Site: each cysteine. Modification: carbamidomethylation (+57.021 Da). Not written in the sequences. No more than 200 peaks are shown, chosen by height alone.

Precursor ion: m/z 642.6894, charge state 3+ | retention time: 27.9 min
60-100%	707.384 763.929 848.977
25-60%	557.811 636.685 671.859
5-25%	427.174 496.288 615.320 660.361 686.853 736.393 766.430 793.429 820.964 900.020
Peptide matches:
- QTGLIAIDSMIPIGRGQR, highly likely, 90%
Mods: none; Intensity explained: 86%; Cleavages seen: 6 of 17; From protein: ATP synthase subunit alpha, chloroplastic (atpA, P56757); Protein positions: 148-165; Protein's organism: Arabidopsis thaliana; Order taken from the database: Q1-T2, G3-L4, S9-R18
Fragment annotation:
m/z 557.811: y10²⁺
m/z 615.320: y11²⁺
m/z 671.859: y12²⁺
m/z 707.384: y13²⁺
m/z 763.929: y14²⁺
m/z 848.977: y16²⁺
m/z 766.430: y7-NH3
m/z 636.685: precursor-H2O³⁺

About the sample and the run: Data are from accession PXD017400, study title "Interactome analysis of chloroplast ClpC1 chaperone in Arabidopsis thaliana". organism=Arabidopsis thaliana. Sample conditions: material: rosette leaf, StrepTactin affinity eluate. For digestion, trypsin was used. What were the spectra measured on? Q Exactive.